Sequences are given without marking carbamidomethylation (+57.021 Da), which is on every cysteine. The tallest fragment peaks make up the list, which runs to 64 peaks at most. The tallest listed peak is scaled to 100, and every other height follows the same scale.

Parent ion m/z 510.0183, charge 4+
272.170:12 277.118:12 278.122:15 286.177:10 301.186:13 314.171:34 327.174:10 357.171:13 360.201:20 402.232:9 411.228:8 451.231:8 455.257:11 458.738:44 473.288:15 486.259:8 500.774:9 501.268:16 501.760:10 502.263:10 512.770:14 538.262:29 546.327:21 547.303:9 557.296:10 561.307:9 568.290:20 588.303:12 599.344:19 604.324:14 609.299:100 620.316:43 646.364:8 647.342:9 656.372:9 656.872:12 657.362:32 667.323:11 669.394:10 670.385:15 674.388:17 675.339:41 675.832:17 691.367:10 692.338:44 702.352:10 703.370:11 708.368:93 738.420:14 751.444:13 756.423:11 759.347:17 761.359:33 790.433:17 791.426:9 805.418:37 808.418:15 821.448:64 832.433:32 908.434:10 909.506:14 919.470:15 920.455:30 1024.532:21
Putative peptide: LKDLEAQSQDGTFDKLTK
Probability: 0.90
Other contenders: none found
Modifications: none
Calculated monoisotopic mass: 2036.0426 Da
Precursor error: +0.7 ppm
Explained intensity: 18%
Assignments:
751.444 → y6
909.506 → y8
455.257 → y8++
1024.532 → y9
512.770 → y9++
620.316 → y11++
599.344 → b5
670.385 → b6
568.290 → y10-NH3++
675.339 → y12-H2O++
675.832 → y12-NH3++

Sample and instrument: The digesting enzyme was trypsin. Mass spectrometer Orbitrap Exploris 480, fragmentation HCD.